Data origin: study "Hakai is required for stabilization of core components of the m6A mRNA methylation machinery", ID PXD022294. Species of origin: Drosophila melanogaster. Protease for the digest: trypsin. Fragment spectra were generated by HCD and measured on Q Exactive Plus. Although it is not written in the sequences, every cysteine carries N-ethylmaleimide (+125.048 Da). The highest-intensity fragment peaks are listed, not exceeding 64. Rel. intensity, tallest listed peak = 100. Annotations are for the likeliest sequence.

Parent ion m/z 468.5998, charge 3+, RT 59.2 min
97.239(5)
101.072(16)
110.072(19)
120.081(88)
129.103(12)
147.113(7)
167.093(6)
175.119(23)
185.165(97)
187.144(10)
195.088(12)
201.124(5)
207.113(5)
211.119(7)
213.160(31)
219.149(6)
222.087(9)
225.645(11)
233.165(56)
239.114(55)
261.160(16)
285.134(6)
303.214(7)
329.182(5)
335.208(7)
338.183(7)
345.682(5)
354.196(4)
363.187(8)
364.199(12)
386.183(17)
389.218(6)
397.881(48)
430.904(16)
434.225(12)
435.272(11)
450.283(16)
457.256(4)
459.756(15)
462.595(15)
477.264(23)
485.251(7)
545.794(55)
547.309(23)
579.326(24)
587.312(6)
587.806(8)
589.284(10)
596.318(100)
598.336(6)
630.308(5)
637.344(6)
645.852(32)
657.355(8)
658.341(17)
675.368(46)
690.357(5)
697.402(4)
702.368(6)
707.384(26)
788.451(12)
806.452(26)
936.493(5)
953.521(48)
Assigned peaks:
175.119,y1 +R
303.214,y2 +K
450.283,y3 +F
225.645,y3^2
579.326,y4 +E
707.384,y5 +Q
354.196,y5^2
806.452,y6 +V
953.521,y7 +F
477.264,y7^2
545.794,y8^2 +H
364.199,y8^3
596.318,y9^2 +T
397.881,y9^3
645.852,y10^2 +V
430.904,y10^3
213.160,b2 +LV
598.336,b5 +THF
697.402,b6 +V
690.357,y5-NH3
345.682,y5-NH3^2
587.312,y9-H2O^2
587.806,y9-NH3^2
637.344,y10-NH3^2
936.493,b8-H2O
185.165,a2
462.595,parent-H2O^3
201.124,int VT
211.119,int TH-CO
239.114,int TH
285.134,int HF
338.183,int VTH
386.183,int THF
485.251,int VTHF
101.072,imm. Q
110.072,imm. H
120.081,imm. F
Best hit: LVTHFVQEFKR
Estimated confidence: 0.99
Molecular formula: C66H102N18O16
Monoisotopic mass: 1402.7721 Da
Matched intensity: 72%
Bond coverage: 10 of 10
From protein: Heat shock 70 kDa protein cognate 4 (Hsc70-4, P11147)
Order not fixed by the main ion series: none